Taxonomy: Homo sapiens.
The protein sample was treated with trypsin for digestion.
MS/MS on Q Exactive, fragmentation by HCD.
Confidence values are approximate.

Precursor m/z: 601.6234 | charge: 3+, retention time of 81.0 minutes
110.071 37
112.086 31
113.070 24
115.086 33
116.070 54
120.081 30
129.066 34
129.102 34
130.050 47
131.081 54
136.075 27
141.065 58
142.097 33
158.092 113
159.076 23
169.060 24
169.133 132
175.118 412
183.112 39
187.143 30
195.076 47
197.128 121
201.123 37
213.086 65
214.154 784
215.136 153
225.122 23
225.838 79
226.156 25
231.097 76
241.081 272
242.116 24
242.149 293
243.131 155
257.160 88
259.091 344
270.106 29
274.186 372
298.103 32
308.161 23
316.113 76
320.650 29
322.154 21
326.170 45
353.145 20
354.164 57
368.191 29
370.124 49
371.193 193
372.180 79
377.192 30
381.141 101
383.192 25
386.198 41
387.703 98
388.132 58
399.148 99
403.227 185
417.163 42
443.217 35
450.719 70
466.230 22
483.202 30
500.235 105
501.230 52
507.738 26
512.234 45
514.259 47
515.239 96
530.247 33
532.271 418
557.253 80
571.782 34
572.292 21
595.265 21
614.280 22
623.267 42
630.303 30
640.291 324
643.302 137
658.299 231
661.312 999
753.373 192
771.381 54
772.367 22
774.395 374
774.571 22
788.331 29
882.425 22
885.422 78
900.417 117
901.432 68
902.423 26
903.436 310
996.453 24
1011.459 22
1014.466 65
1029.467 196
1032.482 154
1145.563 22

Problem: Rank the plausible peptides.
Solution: (cam)-AIEEGTLEEIEEEVR
Assignment confidence: 85%
Alternative assignments: anything else, 15%

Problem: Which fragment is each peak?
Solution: 661.312 -> y_5; 214.154 -> a_2; 532.271 -> y_4; 175.118 -> y_1; 774.395 -> y_6; 274.186 -> y_2; 259.091 -> internal EE; 640.291 -> b_6-H2O; 903.436 -> y_7; 242.149 -> b_2; 241.081 -> internal EE-H2O; 658.299 -> b_6; 1029.467 -> b_9; 371.193 -> b_3; 753.373 -> b_7-H2O; 403.227 -> y_3; 243.131 -> internal IE; 1032.482 -> y_8; 643.302 -> y_5-H2O; 900.417 -> b_8; 158.092 -> y_1-NH3; 500.235 -> b_4; 387.703 -> y_6 2+; 515.239 -> y_4-NH3; 257.160 -> y_2-NH3; 557.253 -> b_5; 885.422 -> y_7-H2O; 231.097 -> internal EE-CO; 316.113 -> internal EEG; 1014.466 -> y_8-H2O; 141.065 -> internal GT-H2O; 388.132 -> internal EEE; 771.381 -> b_7; 131.081 -> internal GT-CO; 370.124 -> internal EEE-H2O; 514.259 -> y_4-H2O; 417.163 -> internal EEGT; 386.198 -> y_3-NH3; 443.217 -> y_7-H2O 2+; 129.066 -> b_1; 298.103 -> internal EEG-H2O; 112.086 -> immonium R-NH3; 630.303 -> a_6; 507.738 -> y_8-H2O 2+; 225.122 -> internal IE-H2O; 159.076 -> internal GT; 1145.563 -> y_9; 882.425 -> b_8-H2O; 772.367 -> y_13-H2O 2+; 1011.459 -> b_9-H2O; 322.154 -> y_5-H2O 2+

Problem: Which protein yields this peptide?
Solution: SWI/SNF-related matrix-associated actin-dependent regulator of chromatin subfamily A member 4 (SMARCA4, P51532), residues 1391 to 1405.